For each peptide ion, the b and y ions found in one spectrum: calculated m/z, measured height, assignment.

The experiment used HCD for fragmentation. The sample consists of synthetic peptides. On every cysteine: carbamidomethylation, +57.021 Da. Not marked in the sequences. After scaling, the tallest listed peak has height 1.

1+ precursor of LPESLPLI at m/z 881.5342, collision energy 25
mz 132.102 intens 0.01 <y1>
mz 211.144 intens 0.18 <b2>
mz 245.186 intens 0.02 <y2>
mz 340.187 intens 0.08 <b3>
mz 342.239 intens 0.55 <y3>
mz 427.219 intens 0.35 <b4>
mz 455.323 intens 0.07 <y4>
mz 540.303 intens 1.00 <b5>
mz 542.355 intens 0.02 <y5>
mz 637.356 intens 0.07 <b6>
mz 671.397 intens 0.01 <y6>
mz 750.440 intens 0.18 <b7>
mz 768.450 intens 0.08 <y7>

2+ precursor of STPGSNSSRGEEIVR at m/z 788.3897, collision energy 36
mz 175.119 intens 1.00 <y1>
mz 189.087 intens 0.17 <b2>
mz 274.187 intens 0.08 <y2>
mz 387.271 intens 0.33 <y3>
mz 473.259 intens 0.03 <y8²⁺>
mz 516.314 intens 0.25 <y4>
mz 516.775 intens 0.02 <y9²⁺>
mz 573.797 intens 0.07 <y10²⁺>
mz 645.357 intens 0.02 <y5>
mz 694.350 intens 0.86 <y13²⁺>
mz 702.378 intens 0.39 <y6>
mz 744.874 intens 0.08 <y14²⁺>
mz 874.401 intens 0.07 <b9>
mz 1060.465 intens 0.19 <b11>
mz 1189.508 intens 0.25 <b12>
mz 1302.592 intens 0.08 <b13>
mz 1401.661 intens 0.15 <b14>

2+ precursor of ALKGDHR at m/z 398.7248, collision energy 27
mz 175.119 intens 0.37 <y1>
mz 185.128 intens 0.11 <b2>
mz 306.664 intens 0.60 <y5²⁺>
mz 312.178 intens 1.00 <y2>
mz 363.206 intens 0.17 <y6²⁺>
mz 370.245 intens 0.03 <b4>
mz 427.205 intens 0.02 <y3>
mz 484.226 intens 0.55 <y4>
mz 485.272 intens 0.22 <b5>
mz 612.321 intens 0.55 <y5>
mz 622.331 intens 0.04 <b6>